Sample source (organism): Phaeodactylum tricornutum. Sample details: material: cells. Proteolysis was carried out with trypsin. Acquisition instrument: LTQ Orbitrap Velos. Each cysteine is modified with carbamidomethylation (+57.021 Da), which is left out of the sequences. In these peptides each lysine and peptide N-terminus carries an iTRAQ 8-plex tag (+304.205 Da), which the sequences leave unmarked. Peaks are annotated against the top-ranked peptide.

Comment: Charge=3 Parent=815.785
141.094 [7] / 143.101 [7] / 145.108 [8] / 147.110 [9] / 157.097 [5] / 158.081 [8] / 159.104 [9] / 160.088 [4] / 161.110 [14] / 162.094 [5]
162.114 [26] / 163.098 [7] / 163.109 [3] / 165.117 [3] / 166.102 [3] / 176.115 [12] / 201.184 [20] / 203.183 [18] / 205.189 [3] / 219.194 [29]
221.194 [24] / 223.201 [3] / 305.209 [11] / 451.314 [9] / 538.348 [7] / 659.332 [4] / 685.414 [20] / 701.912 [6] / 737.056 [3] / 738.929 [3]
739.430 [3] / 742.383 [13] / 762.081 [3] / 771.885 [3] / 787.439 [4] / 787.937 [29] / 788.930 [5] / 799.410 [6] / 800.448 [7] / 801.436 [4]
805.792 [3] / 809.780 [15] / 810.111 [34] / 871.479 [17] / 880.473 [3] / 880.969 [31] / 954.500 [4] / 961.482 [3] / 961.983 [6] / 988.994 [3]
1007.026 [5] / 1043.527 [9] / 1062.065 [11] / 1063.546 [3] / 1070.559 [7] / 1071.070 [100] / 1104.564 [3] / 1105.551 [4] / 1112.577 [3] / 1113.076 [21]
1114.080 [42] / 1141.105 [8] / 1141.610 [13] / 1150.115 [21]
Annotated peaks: 451.31 (y1), 538.35 (y2), 685.41 (y3), 800.45 (y4), 871.48 (y5), 1043.53 (y7), 701.91 (b7^2), 787.94 (b9^2), 880.97 (b11^2), 954.50 (b12^2), 809.78 (precursor-H2O^3), 810.11 (precursor-NH3^3), 305.21 (whole tag)
Candidate: RSTSFSKGDADFSK - very likely, 90%
Mods: only the fixed ones
Chemical formula: C86[13C]21H173N28[15N]3O33
Theoretical neutral mass: 2444.3428 Da
Share of listed intensity explained: 27%
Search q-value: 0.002
Protein match: Uncharacterized protein (PTTT1_LOCUS39312, A0A8J9TIT4)